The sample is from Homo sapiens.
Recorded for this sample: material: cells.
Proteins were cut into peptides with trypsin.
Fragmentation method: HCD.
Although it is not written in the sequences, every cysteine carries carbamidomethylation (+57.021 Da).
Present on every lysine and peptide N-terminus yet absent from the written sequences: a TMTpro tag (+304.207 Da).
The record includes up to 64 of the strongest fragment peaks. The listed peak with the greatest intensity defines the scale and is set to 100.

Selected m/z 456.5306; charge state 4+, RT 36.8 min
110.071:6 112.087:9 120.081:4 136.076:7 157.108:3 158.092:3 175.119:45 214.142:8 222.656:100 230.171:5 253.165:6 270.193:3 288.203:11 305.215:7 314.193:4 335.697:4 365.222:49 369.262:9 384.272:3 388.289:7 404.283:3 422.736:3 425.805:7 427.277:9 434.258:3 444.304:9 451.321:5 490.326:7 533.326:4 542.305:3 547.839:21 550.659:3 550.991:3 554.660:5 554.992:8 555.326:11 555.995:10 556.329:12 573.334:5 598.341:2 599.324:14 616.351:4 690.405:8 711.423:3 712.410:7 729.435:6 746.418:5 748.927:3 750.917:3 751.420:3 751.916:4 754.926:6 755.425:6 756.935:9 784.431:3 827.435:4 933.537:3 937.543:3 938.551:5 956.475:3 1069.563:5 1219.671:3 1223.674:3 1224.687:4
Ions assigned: 175.119 -> y1, 444.304 -> y3, 222.656 -> y3++, 616.351 -> y5, 729.435 -> y6, 365.222 -> y6++, 422.736 -> y7++, 369.262 -> b1++, 425.805 -> b2++, 490.326 -> b3++, 547.839 -> b4++, 690.405 -> b7++, 157.108 -> y1-H2O, 158.092 -> y1-NH3, 314.193 -> y2-NH3, 427.277 -> y3-NH3, 214.142 -> y3-NH3++, 542.305 -> y4-NH3, 598.341 -> y5-H2O, 599.324 -> y5-NH3, 711.423 -> y6-H2O, 712.410 -> y6-NH3, 827.435 -> y7-NH3, 956.475 -> y8-NH3, 1069.563 -> y9-NH3, 270.193 -> internal LR, 112.087 -> immonium R-NH3, 305.215 -> whole tag
Rank 1: KLEDLGDLRR
Estimated probability: 99%
Competing matches: none close
PTMs: only the fixed ones
Intensity explained: 65%
Cleavages seen: 7 of 9
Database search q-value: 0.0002
Protein: Protein Hook homolog 3 (HOOK3, Q86VS8)
Residues: 326-335
Organism: Homo sapiens
Neutral mass: 1822.093 Da
Order not shown by the fragments: G6-D7, L8-R9